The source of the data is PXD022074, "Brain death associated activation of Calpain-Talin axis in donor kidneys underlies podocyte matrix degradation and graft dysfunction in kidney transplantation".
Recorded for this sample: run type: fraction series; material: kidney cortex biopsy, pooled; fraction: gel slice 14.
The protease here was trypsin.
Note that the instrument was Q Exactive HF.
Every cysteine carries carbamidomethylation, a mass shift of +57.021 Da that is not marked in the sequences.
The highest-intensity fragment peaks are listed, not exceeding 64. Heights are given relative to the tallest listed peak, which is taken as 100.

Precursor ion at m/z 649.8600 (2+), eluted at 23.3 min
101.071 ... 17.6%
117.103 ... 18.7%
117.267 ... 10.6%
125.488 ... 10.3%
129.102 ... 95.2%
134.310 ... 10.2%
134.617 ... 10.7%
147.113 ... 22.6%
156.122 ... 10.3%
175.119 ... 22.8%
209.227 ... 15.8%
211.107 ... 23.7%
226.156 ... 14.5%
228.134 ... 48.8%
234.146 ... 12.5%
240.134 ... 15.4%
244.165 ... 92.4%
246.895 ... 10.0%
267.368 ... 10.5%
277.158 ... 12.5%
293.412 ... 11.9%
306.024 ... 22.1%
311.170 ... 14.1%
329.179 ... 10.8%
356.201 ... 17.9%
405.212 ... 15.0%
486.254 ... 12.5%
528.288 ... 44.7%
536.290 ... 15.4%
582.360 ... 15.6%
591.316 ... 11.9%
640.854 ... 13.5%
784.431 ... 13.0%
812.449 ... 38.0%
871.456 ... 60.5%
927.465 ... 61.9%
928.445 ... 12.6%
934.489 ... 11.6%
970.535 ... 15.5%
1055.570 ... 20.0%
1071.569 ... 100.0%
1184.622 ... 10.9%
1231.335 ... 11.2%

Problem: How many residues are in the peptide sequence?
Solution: 12 residues.

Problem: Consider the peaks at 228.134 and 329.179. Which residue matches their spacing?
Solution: Delta = 101.045; match: threonine (T) (residue mass 101.048).

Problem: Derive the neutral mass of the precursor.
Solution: Evaluating 2 × (m/z − 1.00728) gives 1297.705 Da.

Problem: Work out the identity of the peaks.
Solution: 147.113 [y1]; 234.146 [y2]; 784.431 [y7]; 871.456 [y8]; 970.535 [y9]; 1071.569 [y10]; 536.290 [y10²⁺]; 228.134 [b2]; 329.179 [b3]; 129.102 [y1-H2O]; 591.316 [y11-H2O²⁺]; 211.107 [b2-NH3]; 311.170 [b3-H2O]; 640.854 [prec-H2O²⁺]; 101.071 [immonium Q]

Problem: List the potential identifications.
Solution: VQTVSPREPASK, probability 0.99

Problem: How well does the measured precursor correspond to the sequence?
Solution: m/z (calc) = 649.8568; error = +4.9 ppm.